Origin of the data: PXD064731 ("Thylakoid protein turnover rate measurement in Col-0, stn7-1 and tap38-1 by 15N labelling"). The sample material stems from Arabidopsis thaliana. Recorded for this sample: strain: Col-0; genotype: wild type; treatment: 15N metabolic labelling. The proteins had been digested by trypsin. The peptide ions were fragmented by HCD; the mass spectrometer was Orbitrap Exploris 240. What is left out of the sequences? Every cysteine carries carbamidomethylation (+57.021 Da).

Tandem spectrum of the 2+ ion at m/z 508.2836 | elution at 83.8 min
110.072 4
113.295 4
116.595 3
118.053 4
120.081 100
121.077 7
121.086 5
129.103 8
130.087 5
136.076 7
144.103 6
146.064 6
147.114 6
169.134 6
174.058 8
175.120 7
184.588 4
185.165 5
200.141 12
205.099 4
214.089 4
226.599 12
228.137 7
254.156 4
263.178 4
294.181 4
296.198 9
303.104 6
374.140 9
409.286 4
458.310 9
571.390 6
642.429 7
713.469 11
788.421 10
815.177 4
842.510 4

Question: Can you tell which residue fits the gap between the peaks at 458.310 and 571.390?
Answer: For a gap of 113.080, the match is leucine or isoleucine (L/I), with residue mass 113.084.

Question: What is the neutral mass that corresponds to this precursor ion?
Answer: 1014.553 Da, from (m/z − 1.00728) × 2.

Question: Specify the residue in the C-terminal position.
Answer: Arginine [R].

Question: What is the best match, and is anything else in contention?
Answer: [Acetyl]-MEAALGLLR
Reliability: high
Lower-ranked matches: none in contention

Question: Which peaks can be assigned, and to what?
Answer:
  146.064 a1
  174.058 b1
  175.120 y1
  303.104 b2
  374.140 b3
  458.310 y4
  571.390 y5
  642.429 y6
  713.469 y7
  842.510 y8

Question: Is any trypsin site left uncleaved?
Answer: The peptide contains none.

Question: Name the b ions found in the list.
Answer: b1, b2 and b3.